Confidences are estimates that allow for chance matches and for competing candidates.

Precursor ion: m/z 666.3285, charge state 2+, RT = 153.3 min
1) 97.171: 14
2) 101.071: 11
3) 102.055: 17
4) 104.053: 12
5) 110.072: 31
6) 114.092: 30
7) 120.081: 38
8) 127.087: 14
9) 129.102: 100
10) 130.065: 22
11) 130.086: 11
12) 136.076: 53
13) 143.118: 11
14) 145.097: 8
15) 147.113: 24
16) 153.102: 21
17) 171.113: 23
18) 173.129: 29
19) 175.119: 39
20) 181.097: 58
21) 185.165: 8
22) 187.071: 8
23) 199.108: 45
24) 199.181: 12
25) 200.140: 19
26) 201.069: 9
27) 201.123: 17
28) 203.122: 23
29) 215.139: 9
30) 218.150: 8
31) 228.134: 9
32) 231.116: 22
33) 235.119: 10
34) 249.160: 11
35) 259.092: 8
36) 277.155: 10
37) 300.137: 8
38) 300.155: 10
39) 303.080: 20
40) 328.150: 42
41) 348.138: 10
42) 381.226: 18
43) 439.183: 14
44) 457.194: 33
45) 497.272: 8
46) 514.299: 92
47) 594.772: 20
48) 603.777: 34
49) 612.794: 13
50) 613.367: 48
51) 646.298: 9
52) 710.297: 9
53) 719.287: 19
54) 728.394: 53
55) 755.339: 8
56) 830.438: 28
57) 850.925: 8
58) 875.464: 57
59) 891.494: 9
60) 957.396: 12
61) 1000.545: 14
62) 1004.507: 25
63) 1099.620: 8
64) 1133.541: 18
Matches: {"(ac)-VGEEFDVPLER": "90%"}
PTMs: acetylation on the N-terminus
Calculated monoisotopic mass: 1330.6405 Da
Bonds covered: 7 of 10
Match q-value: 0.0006
Observed mass: 1330.642 Da
Order not fixed by the main ion series: V1-G2, P8-E10
Annotated peaks: immonium E (102.055), a1+ (114.092), immonium F (120.081), a2+ (171.113), y1+ (175.119), b2-H2O+ (181.097), internal GE (187.071), b2+ (199.108), internal EE (259.092), a3+ (300.155), b3+ (328.150), b4-H2O+ (439.183), b4+ (457.194), y4-NH3+ (497.272), y4+ (514.299), y5+ (613.367), b6+ (719.287), y6+ (728.394), y7+ (875.464), y8+ (1004.507), y9+ (1133.541)

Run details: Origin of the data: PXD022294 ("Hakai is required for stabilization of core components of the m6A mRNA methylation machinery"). Organism of origin: Drosophila melanogaster. Sample details: strain: S2R+; material: cells; genotype: control knockdown (lacZ dsRNA). Proteolysis was carried out with trypsin. Instrument and fragmentation method: Q Exactive Plus, HCD.